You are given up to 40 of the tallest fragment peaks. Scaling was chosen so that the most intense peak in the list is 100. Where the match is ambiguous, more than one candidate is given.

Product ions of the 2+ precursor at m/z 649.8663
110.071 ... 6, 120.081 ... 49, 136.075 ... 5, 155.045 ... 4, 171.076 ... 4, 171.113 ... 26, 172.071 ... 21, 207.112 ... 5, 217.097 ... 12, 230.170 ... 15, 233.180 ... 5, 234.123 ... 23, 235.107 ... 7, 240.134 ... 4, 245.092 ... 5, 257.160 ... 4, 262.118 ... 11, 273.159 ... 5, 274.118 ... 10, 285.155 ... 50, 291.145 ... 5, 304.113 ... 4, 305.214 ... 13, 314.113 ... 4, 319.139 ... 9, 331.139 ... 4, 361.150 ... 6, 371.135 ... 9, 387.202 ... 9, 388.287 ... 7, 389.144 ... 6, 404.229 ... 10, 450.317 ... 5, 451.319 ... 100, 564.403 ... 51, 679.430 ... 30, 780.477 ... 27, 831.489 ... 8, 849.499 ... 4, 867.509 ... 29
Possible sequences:
- IGNFSTDIK[TMTpro] | 0.99
Modifications: a TMTpro tag on K9; Monoisotopic mass: 1297.7203 Da; Precursor mass error: -1.7 ppm; Bonds covered: 7 of 8; Source protein: Plastin-2 (LCP1, P13796); Residues: 286-294; Protein's organism: Homo sapiens
Peaks accounted for: 120.081 Imm-F, 171.113 b2, 172.071 int GN, 207.112 int FS-CO, 217.097 int FS-H2O, 234.123 int NF-CO, 235.107 int FS, 257.160 a3, 262.118 int NF, 285.155 b3, 304.113 int STD, 305.214 tag ion, 319.139 int GNF, 451.319 y1, 564.403 y2, 679.430 y3, 780.477 y4, 849.499 y5-H2O, 867.509 y5

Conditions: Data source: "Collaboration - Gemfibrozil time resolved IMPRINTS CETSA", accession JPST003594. The sample was prepared from Homo sapiens. Experimental condition: strain: PC3; fraction: 7. The peptides result from digestion with trypsin. Data were collected with HCD fragmentation on Q Exactive.